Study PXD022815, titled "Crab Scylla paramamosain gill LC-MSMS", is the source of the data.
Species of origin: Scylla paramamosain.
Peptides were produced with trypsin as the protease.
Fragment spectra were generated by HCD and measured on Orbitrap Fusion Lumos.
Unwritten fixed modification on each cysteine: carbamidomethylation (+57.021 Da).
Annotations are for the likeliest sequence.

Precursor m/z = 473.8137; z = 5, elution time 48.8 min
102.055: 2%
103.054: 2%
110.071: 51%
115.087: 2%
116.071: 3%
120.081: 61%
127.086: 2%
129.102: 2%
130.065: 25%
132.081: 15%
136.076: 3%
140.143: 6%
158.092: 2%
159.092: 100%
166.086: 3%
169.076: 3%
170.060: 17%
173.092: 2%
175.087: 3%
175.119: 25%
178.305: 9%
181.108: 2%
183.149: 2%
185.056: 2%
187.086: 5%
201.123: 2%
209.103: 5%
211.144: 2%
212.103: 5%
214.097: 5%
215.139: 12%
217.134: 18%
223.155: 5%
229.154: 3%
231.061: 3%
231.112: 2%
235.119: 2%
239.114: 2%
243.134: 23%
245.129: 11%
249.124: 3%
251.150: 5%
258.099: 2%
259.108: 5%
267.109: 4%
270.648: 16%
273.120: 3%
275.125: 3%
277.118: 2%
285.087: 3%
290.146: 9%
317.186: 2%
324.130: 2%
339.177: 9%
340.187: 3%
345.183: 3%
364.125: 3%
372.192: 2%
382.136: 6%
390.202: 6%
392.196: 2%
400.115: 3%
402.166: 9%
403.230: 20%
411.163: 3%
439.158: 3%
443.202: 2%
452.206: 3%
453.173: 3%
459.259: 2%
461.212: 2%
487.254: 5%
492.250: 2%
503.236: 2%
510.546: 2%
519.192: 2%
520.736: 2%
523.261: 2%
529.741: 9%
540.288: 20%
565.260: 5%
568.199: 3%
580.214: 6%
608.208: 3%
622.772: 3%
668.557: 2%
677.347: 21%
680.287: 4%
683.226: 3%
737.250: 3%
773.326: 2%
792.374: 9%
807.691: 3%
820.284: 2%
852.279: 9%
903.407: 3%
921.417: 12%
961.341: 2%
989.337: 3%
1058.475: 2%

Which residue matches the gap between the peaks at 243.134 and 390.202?
The observed gap, 147.068, agrees with the residue mass of phenylalanine (F), 147.068.

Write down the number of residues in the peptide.
18 residues long.

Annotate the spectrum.
175.119 -> y1 +R, 290.146 -> y2 +D, 403.230 -> y3 +I, 540.288 -> y4 +H, 270.648 -> y4 2+, 677.347 -> y5 +H, 339.177 -> y5 2+, 792.374 -> y6 +D, 921.417 -> y7 +E, 461.212 -> y7 2+, 1058.475 -> y8 +H, 529.741 -> y8 2+, 565.260 -> y9 2+ +A, 622.772 -> y10 2+ +D, 680.287 -> y11 2+ +D, 773.326 -> y12 2+ +W, 243.134 -> b2 +LE, 390.202 -> b3 +F, 487.254 -> b4 +P, 158.092 -> y1-NH3, 273.120 -> y2-NH3, 523.261 -> y4-NH3, 903.407 -> y7-H2O, 452.206 -> y7-H2O 2+, 520.736 -> y8-H2O 2+, 372.192 -> b3-H2O, 215.139 -> a2, 459.259 -> a4, 181.108 -> int(AH-CO), 209.103 -> int(AH), 217.134 -> int(FP-CO), 223.155 -> int(HI-CO), 231.061 -> int(DD), 239.114 -> int(HE-CO), 245.129 -> int(FP), 249.124 -> int(EF-CO), 251.150 -> int(HI), 259.108 -> int(EF-H2O), 267.109 -> int(HE), 275.125 -> int(HH), 277.118 -> int(EF), 324.130 -> int(DAH), 364.125 -> int(HED-H2O), 382.136 -> int(HED), 392.196 -> int(FPF), 439.158 -> int(DDAH), 453.173 -> int(DAHE), 503.236 -> int(DHHI), 519.192 -> int(HEDH), 102.055 -> immonium E, 110.071 -> immonium H, 120.081 -> immonium F, 159.092 -> immonium W

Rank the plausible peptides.
LEFPFWWDDAHEDHHIDR 0.99

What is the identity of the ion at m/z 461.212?
It is y7 2+ at m/z 461.212: the last 7 residues (EDHHIDR), charge 2+.

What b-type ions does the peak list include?
b2, b3 and b4.